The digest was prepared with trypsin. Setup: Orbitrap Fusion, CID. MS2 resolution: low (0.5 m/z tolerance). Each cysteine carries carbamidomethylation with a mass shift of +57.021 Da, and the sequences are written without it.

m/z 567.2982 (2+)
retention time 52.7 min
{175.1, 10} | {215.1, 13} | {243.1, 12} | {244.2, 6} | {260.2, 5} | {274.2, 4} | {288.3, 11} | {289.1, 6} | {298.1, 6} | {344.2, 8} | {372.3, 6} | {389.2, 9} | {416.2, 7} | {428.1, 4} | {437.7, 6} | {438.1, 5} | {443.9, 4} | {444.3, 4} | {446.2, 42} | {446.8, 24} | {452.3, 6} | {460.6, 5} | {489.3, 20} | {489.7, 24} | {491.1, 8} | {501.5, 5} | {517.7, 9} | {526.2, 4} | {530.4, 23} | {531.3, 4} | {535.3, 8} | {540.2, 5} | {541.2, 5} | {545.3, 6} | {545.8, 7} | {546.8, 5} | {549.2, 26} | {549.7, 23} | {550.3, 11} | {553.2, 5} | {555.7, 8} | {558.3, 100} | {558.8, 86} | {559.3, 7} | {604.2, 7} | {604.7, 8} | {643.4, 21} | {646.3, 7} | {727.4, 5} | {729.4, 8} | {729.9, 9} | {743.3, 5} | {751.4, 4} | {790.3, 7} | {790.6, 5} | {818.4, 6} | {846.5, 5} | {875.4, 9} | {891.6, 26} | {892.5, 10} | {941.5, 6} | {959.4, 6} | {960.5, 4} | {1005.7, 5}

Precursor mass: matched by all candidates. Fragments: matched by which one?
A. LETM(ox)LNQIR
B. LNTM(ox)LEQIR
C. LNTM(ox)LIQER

Select A (LETM(ox)LNQIR).

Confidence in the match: near certain, 99%
Explained peaks: 558.3 (precursor-H2O 2+); 446.2 (y7 2+); 891.6 (y7); 530.4 (y4); 643.4 (y5); 215.1 (a2); 243.1 (b2); 288.3 (y2); 175.1 (y1); 892.5 (y7 iso1); 344.2 (b3); 491.1 (b4); 604.2 (b5); 416.2 (y3); 959.4 (b8); 941.5 (b8-H2O); 818.4 (a7); 846.5 (b7); 960.5 (b8 iso1); 531.3 (y4 iso1)